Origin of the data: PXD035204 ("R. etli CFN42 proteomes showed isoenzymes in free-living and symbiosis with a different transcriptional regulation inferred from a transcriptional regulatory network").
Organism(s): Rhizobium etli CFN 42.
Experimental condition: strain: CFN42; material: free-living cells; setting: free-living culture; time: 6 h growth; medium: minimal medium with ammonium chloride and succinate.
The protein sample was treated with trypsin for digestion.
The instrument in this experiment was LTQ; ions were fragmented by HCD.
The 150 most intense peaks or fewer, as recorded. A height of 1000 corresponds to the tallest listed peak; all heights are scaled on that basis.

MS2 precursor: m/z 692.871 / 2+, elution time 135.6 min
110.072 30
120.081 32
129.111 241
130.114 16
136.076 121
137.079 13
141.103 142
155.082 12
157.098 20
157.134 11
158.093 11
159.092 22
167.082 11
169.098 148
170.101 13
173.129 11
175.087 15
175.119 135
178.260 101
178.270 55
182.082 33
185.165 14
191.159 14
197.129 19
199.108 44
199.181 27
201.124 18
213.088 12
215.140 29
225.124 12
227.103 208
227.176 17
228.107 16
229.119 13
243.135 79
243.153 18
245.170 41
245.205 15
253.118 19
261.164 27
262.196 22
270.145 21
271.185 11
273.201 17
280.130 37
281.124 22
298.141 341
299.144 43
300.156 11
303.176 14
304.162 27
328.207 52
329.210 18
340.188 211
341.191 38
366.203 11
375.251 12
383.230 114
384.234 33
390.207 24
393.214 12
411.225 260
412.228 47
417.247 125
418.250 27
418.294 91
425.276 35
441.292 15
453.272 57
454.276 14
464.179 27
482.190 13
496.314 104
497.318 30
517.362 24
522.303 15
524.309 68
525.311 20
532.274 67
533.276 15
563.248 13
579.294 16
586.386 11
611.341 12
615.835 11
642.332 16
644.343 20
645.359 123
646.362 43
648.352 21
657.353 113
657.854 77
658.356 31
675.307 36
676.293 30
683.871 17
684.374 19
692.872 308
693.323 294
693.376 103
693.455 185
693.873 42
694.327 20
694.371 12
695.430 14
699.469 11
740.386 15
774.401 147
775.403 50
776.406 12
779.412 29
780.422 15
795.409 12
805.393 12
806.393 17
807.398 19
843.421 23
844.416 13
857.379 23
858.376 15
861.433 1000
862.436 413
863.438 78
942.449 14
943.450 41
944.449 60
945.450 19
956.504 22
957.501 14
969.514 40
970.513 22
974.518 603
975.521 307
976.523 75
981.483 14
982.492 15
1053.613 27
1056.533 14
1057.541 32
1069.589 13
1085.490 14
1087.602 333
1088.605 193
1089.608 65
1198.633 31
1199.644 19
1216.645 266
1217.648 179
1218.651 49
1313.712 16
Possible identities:
* APELISEIDLER: 99%
Modified residues: none; Monoisotopic mass: 1383.7246 Da; Share of listed intensity explained: 75%; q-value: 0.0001; Protein match: Hypothetical conserved protein (RHE_PF00490, Q2JYF6); Position in protein: 68-79; Taxon: Rhizobium etli
Assigned peaks:
* 175.119 = y1
* 304.162 = y2
* 417.247 = y3
* 532.274 = y4
* 645.359 = y5
* 774.401 = y6
* 861.433 = y7
* 974.518 = y8
* 1087.602 = y9
* 1216.645 = y10
* 657.353 = y11++
* 169.098 = b2
* 298.141 = b3
* 411.225 = b4
* 524.309 = b5
* 611.341 = b6
* 740.386 = b7
* 158.093 = y1-NH3
* 843.421 = y7-H2O
* 956.504 = y8-H2O
* 1069.589 = y9-H2O
* 1198.633 = y10-H2O
* 648.352 = y11-H2O++
* 280.130 = b3-H2O
* 393.214 = b4-H2O
* 141.103 = a2
* 270.145 = a3
* 383.230 = a4
* 496.314 = a5
* 683.871 = prec-H2O++
* 692.872 = prec++
* 173.129 = int. IS-CO
* 199.108 = int. PE-CO
* 199.181 = int. LI-CO
* 201.124 = int. IS
* 215.140 = int. EL-CO
* 225.124 = int. EL-H2O
* 227.103 = int. PE
* 227.176 = int. LI
* 229.119 = int. ID
* 243.135 = int. EL
* 340.188 = int. PEL
* 453.272 = int. PELI
* 170.101 = b2 iso1
* 228.107 = int. PE iso1
* 299.144 = b3 iso1
* 341.191 = int. PEL iso1
* 384.234 = a4 iso1
* 412.228 = b4 iso1
* 418.250 = y3 iso1
* 454.276 = int. PELI iso1
* 497.318 = a5 iso1
* 525.311 = b5 iso1
* 533.276 = y4 iso1
* 646.362 = y5 iso1
* 657.854 = y11++ iso1
* 658.356 = y11++ iso2
* 684.374 = prec-H2O++ iso1
* 693.376 = prec++ iso1
* 693.873 = prec++ iso2
* 694.371 = prec++ iso3
* 775.403 = y6 iso1
* 776.406 = y6 iso2
* 862.436 = y7 iso1
* 863.438 = y7 iso2
* 957.501 = y8-H2O iso1
* 975.521 = y8 iso1
* 976.523 = y8 iso2
* 1088.605 = y9 iso1
* 1089.608 = y9 iso2
* 1199.644 = y10-H2O iso1
* 1217.648 = y10 iso1
* 1218.651 = y10 iso2